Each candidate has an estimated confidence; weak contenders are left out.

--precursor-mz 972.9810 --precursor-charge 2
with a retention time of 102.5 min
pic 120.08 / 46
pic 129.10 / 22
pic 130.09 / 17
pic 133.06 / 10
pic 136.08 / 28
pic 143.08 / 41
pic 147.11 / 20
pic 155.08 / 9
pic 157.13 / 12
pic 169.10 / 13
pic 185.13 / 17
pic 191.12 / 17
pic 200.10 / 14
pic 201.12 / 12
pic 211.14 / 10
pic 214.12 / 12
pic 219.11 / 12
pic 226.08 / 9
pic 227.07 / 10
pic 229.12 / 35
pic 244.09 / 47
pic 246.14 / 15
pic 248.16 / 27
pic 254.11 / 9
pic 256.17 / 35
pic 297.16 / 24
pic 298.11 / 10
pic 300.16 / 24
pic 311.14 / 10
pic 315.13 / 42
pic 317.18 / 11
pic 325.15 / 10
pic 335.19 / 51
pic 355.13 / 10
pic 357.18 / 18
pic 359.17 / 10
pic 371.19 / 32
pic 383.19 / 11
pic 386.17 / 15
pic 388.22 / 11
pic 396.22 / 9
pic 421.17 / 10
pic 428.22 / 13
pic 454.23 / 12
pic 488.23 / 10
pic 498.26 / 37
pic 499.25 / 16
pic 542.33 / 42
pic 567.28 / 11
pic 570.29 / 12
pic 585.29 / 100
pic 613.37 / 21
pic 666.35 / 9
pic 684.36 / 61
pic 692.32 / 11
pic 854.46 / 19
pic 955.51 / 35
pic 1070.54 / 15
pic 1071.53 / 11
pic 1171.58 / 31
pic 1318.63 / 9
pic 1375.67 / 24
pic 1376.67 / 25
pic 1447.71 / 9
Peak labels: 147.11 -> y1+ +K; 248.16 -> y2+ +T; 335.19 -> y3+ +S; 498.26 -> y4+ +Y; 585.29 -> y5+ +S; 684.36 -> y6+ +V; 854.46 -> y8+ +GI; 955.51 -> y9+ +T; 1070.54 -> y10+ +D; 1171.58 -> y11+ +T; 1375.67 -> y13+ +GF; 143.08 -> b2+ +AA; 256.17 -> b3+ +L; 371.19 -> b4+ +D; 499.25 -> b5+ +Q; 570.29 -> b6+ +A; 1447.71 -> b15+; 129.10 -> y1-H2O+; 130.09 -> y1-NH3+; 317.18 -> y3-H2O+; 567.28 -> y5-H2O+; 666.35 -> y6-H2O+; 157.13 -> internal-AL-CO; 185.13 -> internal-AL; 200.10 -> internal-QA; 201.12 -> internal-LD-CO; 229.12 -> internal-LD; 244.09 -> internal-DQ; 300.16 -> internal-ALD; 315.13 -> internal-DQA; 357.18 -> internal-LDQ; 428.22 -> internal-ALDQ; 120.08 -> immonium F; 136.08 -> immonium Y; 1376.67 -> y13+ isotope
Potential peptides:
#1 AALDQAGFTDTGIVSYSTK (0.99)
Formula: C85H133N21O31
Backbone bonds with an ion: 15 of 18
Protein: Delta-aminolevulinic acid dehydratase (hemB, B4EX90)
Taxon: Proteus mirabilis
Stretches of unproven order: G7-F8, G12-I13

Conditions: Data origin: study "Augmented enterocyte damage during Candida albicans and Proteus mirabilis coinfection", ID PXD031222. The study's record names Candida albicans and Proteus mirabilis HI4320. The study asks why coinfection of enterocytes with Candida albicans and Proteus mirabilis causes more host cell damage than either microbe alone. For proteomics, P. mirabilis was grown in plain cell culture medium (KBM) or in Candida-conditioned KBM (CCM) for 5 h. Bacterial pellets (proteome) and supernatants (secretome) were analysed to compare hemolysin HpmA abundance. Experimental condition: strain: HI4320; medium: KBM cell culture medium; treatment: none (unconditioned medium); time: 5 h. The protease used was trypsin. These spectra were measured on Q Exactive HF.